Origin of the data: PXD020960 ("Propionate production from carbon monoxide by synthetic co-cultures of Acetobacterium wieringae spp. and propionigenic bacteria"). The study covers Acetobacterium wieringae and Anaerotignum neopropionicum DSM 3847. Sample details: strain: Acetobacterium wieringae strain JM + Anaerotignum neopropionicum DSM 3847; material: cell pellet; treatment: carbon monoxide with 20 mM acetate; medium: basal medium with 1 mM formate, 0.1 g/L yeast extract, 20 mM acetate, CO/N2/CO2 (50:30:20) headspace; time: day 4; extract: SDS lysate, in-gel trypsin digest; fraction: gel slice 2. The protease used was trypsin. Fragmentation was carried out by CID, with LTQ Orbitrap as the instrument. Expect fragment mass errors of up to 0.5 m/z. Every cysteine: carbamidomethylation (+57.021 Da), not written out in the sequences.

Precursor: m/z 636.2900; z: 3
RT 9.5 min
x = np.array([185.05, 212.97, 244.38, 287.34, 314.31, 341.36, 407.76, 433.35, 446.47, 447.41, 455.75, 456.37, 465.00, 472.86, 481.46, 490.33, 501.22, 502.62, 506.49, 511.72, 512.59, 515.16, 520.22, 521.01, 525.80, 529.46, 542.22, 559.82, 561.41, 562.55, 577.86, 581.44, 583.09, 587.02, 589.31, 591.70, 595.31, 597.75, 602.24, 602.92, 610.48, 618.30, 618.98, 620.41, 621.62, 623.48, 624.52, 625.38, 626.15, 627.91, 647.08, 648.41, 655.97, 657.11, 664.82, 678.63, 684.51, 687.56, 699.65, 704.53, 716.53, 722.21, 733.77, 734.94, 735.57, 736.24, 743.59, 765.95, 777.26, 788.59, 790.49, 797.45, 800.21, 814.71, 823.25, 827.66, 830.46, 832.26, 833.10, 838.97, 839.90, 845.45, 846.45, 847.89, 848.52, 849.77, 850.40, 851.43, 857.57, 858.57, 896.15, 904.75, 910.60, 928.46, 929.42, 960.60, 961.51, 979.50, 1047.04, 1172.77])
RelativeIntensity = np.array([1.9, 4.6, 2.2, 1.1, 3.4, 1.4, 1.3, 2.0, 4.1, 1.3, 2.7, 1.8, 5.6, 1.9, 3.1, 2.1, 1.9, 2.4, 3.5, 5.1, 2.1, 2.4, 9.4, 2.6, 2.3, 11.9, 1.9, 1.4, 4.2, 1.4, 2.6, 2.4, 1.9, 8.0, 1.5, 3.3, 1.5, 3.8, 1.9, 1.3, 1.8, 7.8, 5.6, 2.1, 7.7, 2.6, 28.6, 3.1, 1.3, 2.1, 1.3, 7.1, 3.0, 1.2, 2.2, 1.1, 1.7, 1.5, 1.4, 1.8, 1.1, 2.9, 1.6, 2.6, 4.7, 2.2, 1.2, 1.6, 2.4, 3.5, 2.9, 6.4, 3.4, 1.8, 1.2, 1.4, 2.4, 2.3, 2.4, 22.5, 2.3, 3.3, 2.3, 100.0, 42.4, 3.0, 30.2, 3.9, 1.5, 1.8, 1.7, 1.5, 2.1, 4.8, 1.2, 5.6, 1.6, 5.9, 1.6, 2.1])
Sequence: VITGKEDNAEDSSDSN(+0.98)PK
ID confidence: high
PTMs: deamidation on N16
Molecular formula: C76H123N21O36
Precursor mass error: +2.2 ppm
Explained intensity: 50%
Bonds covered: 10 of 17
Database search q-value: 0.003
Neutral mass: 1905.848 Da
Peaks accounted for: 244.38 (y2); 314.31 (b3); 446.47 (y4); 447.41 (y4 13C); 465.00 (b9²⁺); 490.33 (y9²⁺); 520.22 (b10-H2O²⁺); 525.80 (y10²⁺); 529.46 (b10²⁺); 561.41 (y5); 562.55 (y5 13C); 587.02 (b11²⁺); 648.41 (y6); 735.57 (y7); 797.45 (y15²⁺); 838.97 (y16-H2O²⁺); 847.89 (y16²⁺); 850.40 (y8); 851.43 (y8 13C); 910.60 (b9-H2O); 928.46 (b9); 929.42 (b9 13C); 979.50 (y9); 1172.77 (b11)